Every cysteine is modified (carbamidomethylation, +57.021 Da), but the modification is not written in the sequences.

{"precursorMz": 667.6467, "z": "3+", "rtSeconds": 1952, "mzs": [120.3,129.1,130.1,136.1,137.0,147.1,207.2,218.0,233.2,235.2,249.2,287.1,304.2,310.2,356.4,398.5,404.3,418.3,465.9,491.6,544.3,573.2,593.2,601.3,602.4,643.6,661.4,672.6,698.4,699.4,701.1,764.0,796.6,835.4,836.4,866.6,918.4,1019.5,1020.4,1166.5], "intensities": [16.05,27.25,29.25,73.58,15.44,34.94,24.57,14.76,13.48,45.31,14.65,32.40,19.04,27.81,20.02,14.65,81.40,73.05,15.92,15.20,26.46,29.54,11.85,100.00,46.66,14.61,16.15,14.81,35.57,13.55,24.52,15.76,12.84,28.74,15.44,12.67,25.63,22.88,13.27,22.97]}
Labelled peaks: 147.1 is y1 +K, 310.2 is y2 +Y, 544.3 is y4 +SF, 918.4 is y8, 1019.5 is y9 +T, 1166.5 is y10 +F, 701.1 is y12++ +PH, 304.2 is b2 +FR, 601.3 is b5 +PAE, 698.4 is b6 +P, 835.4 is b7 +H, 418.3 is b7++, 491.6 is b8++ +F, 129.1 is y1-H2O, 130.1 is y1-NH3, 764.0 is b14-H2O++, 643.6 is b11++ or y11-H2O++, 136.1 is immonium Y, 602.4 is b5 13C, 699.4 is b6 13C, 836.4 is b7 13C, 1020.4 is y9 13C
Assignment: FRPAEPHFTSDGN(deam)SFYK 0.90
Mods: deamidation on N13
Formula: C92H125N23O28
Mass error: +5.9 ppm
Bonds covered: 9 of 16
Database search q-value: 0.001

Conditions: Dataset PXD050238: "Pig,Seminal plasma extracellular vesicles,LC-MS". In terms of species, the sample is from Sus scrofa domesticus. Extracellular vesicles isolated from seminal plasma by differential ultracentrifugation and 0.22 µm filtration; lysed in 8 M urea, reduced, alkylated, trypsin-digested by FASP; C18 nano-LC with 12-step separation on Orbitrap Fusion, data-dependent MS/MS. Experimental condition: strain: Yorkshire; material: seminal plasma extracellular vesicles; extract: ultracentrifugation-isolated vesicles, urea lysis, FASP trypsin digest. Proteolysis: trypsin. Instrument: Orbitrap Fusion; fragmentation: HCD. Fragments were measured at unit resolution, so match them within 0.5 m/z.